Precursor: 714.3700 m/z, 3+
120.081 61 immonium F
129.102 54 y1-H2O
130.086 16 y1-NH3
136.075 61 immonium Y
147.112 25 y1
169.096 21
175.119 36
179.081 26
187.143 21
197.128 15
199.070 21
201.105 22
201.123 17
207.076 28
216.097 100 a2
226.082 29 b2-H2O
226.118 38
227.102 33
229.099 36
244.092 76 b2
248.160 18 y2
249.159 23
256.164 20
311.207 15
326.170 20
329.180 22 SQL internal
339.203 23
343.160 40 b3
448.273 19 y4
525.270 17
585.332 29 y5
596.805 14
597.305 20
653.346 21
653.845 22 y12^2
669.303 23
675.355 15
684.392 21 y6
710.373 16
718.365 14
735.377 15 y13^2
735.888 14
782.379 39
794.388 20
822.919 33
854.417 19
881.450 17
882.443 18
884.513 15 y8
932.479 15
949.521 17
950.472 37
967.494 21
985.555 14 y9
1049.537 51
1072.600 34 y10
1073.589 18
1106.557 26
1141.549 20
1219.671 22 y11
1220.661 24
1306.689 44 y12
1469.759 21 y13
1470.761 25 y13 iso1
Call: NEVSQLYSFSTSLVHSITK as its M+1 isotope [90%]
Chemical formula: C95H150N24O32
Bond coverage: 13 of 18
Protein: A-kinase anchor protein 11 (AKAP11, Q9UKA4)
Protein positions: 1449-1467
Measured neutral mass: 2140.088 Da (M+1 peak)
Residues the ladder does not order: N1-E2, S4-L6, S12-L13, S16-I17

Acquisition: Sample origin: Homo sapiens. The sample: run type: fraction series; strain: HEK293; material: cells; dose: 1 mg peptide; fraction: 04. The proteins underwent trypsin digestion. The spectra were recorded with HCD fragmentation.